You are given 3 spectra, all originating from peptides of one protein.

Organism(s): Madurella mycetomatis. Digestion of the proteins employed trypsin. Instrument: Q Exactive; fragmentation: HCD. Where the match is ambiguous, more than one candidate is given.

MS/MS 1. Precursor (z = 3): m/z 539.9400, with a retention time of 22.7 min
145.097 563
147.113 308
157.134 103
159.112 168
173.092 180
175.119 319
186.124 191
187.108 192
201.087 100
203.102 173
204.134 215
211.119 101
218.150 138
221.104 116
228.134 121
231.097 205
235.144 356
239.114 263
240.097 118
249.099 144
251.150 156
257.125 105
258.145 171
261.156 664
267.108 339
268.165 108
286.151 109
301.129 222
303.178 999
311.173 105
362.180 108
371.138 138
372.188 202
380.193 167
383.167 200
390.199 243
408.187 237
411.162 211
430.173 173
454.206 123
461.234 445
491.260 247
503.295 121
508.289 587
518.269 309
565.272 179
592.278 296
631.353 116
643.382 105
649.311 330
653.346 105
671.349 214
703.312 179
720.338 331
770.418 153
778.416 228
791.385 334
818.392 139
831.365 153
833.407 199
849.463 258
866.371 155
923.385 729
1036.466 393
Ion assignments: 147.113 y1+ | 186.124 y2-H2O+ | 187.108 y2-NH3+ | 204.134 y2+ | 261.156 y3+ | 362.180 int. LEH-H2O | 372.188 y4-H2O+ | 380.193 int. LEH | 390.199 y4+ | 430.173 int. EHY | 461.234 y5+ | 491.260 b4-NH3+ | 508.289 b4+ | 592.278 y6+ | 653.346 b5-H2O+ | 671.349 b5+ | 703.312 y7-NH3+ | 720.338 y7+ | 770.418 b6+ | 831.365 y8-NH3+
Possible identities:
#1 KLEHYVQQMAEGGK (confidence 0.99)

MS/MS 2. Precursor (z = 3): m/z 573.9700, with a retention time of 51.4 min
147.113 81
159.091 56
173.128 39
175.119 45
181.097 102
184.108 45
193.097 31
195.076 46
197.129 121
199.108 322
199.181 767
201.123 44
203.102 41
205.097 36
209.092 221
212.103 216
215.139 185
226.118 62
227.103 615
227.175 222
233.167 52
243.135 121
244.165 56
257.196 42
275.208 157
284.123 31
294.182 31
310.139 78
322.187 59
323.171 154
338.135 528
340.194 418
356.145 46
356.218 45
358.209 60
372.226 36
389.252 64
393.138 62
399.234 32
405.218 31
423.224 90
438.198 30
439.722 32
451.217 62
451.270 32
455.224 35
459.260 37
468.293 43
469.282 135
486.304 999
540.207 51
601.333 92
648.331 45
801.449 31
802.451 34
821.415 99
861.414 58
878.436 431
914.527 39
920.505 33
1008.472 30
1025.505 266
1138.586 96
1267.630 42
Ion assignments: 147.113 y1+ | 184.108 int. PN-CO | 199.108 int. EP-CO | 199.181 a2+ | 205.097 int. FG | 209.092 int. EP-H2O | 212.103 int. PN | 215.139 int. IE-CO | 227.103 int. EP | 227.175 b2+ | 243.135 int. IE | 257.196 y2-H2O+ | 275.208 y2+ | 338.135 int. EPE-H2O | 356.145 int. EPE | 356.218 b3+ | 372.226 y3-NH3+ | 389.252 y3+ | 393.138 int. GGYD | 439.722 y8++ | 455.224 int. DPNK | 468.293 y4-H2O+ | 469.282 y4-NH3+ | 486.304 y4+ | 601.333 y5+ | 821.415 y7+ | 861.414 y8-NH3+ | 878.436 y8+ | 1008.472 y9-NH3+ | 1025.505 y9+ | 1138.586 y10+ | 1267.630 y11+
Possible identities:
#1 LIEPELFGGYDPNKK (confidence 0.99)

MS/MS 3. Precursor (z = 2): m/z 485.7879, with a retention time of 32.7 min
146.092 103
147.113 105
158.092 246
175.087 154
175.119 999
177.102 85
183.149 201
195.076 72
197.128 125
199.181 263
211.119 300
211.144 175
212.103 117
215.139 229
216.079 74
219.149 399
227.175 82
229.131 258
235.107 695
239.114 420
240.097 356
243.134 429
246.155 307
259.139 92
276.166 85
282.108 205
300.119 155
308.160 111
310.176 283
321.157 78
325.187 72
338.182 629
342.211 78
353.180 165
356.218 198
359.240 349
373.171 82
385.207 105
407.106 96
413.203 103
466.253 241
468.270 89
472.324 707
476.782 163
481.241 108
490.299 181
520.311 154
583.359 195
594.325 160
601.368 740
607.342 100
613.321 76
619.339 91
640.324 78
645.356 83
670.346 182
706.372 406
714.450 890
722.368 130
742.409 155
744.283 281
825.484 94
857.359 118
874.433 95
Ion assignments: 158.092 y1-NH3+ | 175.119 y1+ | 199.181 int. LI-CO | 215.139 int. LE-CO | 227.175 int. LI | 229.131 a2+ | 239.114 b2-H2O+ | 240.097 b2-NH3+ | 243.134 int. LE | 246.155 y2+ | 342.211 a3+ | 353.180 b3-NH3+ | 356.218 int. LEL | 359.240 y3+ | 472.324 y4+ | 476.782 precursor-H2O++ | 481.241 b4-H2O+ | 583.359 y5-H2O+ | 594.325 b5-H2O+ | 601.368 y5+ | 714.450 y6+ | 825.484 y7-NH3+
Possible identities:
#1 QQLELIAR (confidence 0.99)

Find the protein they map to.
Fatty acid synthase subunit alpha (MMYC01_208575, A0A175W1B6).